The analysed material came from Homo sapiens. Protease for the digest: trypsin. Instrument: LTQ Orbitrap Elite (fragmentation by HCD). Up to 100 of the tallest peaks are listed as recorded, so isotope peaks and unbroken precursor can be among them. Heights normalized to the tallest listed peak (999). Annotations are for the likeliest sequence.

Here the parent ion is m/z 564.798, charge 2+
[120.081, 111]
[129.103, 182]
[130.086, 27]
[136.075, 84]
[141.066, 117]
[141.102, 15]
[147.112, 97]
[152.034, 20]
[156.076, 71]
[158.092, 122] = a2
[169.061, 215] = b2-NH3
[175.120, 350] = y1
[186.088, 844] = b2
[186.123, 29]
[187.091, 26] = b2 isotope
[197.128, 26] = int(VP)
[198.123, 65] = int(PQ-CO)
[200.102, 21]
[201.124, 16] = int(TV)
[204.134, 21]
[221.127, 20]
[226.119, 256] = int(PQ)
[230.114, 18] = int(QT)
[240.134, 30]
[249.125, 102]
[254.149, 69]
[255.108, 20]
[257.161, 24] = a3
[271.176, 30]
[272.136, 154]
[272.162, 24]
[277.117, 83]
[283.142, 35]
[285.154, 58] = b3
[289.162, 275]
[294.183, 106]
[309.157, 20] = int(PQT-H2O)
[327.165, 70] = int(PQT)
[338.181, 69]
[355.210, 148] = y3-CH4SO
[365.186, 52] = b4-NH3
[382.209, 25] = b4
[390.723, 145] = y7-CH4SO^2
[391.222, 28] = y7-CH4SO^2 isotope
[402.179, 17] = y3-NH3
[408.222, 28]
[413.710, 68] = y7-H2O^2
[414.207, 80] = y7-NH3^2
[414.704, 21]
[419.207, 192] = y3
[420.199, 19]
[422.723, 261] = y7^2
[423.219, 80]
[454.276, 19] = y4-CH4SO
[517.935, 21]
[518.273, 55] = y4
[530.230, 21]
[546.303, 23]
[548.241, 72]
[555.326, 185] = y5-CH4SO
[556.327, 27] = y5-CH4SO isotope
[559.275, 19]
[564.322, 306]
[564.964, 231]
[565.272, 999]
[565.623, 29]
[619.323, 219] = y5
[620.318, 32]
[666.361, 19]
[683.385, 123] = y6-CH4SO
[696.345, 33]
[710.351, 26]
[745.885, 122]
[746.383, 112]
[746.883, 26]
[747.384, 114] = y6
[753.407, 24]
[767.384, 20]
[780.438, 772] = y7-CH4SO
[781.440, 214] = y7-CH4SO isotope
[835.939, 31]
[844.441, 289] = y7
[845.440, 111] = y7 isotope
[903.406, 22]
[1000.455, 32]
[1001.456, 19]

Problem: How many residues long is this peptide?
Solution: Length: 10 residues.

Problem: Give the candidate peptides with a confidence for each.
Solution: ANVPQTVPM[Oxidation]R (probable, 95%)

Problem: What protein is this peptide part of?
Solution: Transcriptional coactivator YAP1 (YAP1, P46937), residues 78 to 87.

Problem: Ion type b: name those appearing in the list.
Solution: b2, b3 and b4.

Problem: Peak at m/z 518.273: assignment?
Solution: m/z 518.273 is assigned as y4, that is, the last 4 residues (VPMR), charge 1+.

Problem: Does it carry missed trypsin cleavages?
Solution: Missed sites: 0.